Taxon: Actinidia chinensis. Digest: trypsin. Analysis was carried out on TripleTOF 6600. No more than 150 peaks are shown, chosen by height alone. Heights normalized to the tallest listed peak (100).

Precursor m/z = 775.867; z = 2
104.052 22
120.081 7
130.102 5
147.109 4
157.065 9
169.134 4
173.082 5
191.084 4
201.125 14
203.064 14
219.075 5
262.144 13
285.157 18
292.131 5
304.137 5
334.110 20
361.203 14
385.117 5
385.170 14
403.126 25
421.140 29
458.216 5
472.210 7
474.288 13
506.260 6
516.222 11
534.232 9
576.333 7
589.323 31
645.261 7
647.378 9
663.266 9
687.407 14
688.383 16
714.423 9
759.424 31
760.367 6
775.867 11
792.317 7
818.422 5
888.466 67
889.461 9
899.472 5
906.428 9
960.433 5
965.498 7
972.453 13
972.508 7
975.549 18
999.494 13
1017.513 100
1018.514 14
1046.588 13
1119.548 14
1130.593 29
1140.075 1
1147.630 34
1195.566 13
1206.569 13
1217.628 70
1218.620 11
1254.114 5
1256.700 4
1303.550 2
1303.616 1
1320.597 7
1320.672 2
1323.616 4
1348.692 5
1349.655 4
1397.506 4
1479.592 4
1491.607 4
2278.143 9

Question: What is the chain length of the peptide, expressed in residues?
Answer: Peptide length = 14 residues.

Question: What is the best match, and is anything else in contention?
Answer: {"SDMSLEEAVDLVDK": "99%"}

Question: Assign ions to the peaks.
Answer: 1017.51 -> y9 | 1217.63 -> y11 | 888.47 -> y8 | 589.32 -> y5 | 759.42 -> y7 | 421.14 -> b4 | 1130.59 -> y10 | 403.13 -> b4-H2O | 104.05 -> M immonium | 334.11 -> b3 | 688.38 -> y6 | 203.06 -> b2 | 361.20 -> y3 | 1018.51 -> y9 iso1 | 201.13 -> int(SL) | 262.14 -> y2 | 474.29 -> y4 | 999.49 -> y9-H2O | 516.22 -> b5-H2O | 775.87 -> parent^2+ | 534.23 -> b5 | 663.27 -> b6 | 645.26 -> b6-H2O | 792.32 -> b7 | 1348.69 -> y12

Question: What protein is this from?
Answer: Proteasome subunit beta (CEY00_Acc33337, A0A2R6P502), residues 148 to 161 (shared; other genes: 1).

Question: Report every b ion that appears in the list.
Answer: b2, b3, b4, b5, b6 and b7.

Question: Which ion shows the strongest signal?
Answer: Identity of m/z 1017.513: y9 - the last 9 residues (EEAVDLVDK), charge 1+.